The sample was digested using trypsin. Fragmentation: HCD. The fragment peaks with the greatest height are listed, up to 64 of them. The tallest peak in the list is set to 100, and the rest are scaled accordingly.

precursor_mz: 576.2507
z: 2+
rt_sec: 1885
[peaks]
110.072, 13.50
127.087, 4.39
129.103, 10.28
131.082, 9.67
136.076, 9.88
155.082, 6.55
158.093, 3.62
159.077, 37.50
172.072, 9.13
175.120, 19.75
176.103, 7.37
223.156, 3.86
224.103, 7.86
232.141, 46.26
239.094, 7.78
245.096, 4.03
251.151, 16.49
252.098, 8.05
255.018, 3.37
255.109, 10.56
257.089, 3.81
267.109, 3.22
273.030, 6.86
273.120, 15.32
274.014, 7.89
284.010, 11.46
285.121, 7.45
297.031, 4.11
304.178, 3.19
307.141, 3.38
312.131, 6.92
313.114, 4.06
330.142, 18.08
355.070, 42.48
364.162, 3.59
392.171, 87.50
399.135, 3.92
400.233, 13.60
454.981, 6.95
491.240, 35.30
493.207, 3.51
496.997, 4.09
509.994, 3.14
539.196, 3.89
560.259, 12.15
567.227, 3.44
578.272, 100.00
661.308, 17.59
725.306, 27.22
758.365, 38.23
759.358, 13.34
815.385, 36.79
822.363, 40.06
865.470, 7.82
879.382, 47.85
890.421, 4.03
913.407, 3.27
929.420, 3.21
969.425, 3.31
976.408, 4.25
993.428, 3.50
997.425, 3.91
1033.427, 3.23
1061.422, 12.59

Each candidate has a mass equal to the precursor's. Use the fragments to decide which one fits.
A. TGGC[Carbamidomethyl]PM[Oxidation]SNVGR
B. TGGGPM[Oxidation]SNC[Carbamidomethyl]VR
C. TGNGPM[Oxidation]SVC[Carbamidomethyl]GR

C, that is, TGNGPM[Oxidation]SVC[Carbamidomethyl]GR. b and y ions matched to peaks: 4 for A, 5 for B and 12 for C.

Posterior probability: 99%
Identified fragments: 127.087 (internal GP-CO), 131.082 (a2), 155.082 (internal GP), 158.093 (y1-NH3), 159.077 (b2), 172.072 (internal GN), 175.120 (y1), 232.141 (y2), 245.096 (internal PM[Oxidation]), 255.109 (b3-H2O), 273.120 (b3), 312.131 (b4-H2O), 313.114 (b4-NH3), 330.142 (b4), 392.171 (y3), 491.240 (y4), 560.259 (y5-H2O), 578.272 (y5), 661.308 (y6-CH4SO), 725.306 (y6), 758.365 (y7-CH4SO), 815.385 (y8-CH4SO), 822.363 (y7), 879.382 (y8), 976.408 (y9-NH3), 993.428 (y9), 1033.427 (y10-NH3)